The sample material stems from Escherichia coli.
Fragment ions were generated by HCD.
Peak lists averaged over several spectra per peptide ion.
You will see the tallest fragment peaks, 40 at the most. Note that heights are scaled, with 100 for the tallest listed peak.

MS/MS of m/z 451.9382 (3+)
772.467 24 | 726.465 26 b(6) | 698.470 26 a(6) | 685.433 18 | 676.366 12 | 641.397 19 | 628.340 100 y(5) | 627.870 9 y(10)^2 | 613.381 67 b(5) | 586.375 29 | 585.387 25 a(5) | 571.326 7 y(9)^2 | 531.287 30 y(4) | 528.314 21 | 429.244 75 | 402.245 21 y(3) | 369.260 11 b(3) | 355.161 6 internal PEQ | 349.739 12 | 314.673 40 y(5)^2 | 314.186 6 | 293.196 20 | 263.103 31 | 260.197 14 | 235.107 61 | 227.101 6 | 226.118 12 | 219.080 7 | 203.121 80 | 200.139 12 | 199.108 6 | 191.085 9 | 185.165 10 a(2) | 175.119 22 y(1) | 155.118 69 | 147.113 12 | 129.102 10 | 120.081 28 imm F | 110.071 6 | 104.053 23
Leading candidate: VLRPFLPEQVR 0.99
Modifications: none
Explained intensity: 42%
Protein's organism: Escherichia coli
Order not shown by the fragments: P4-F5, Q9-V10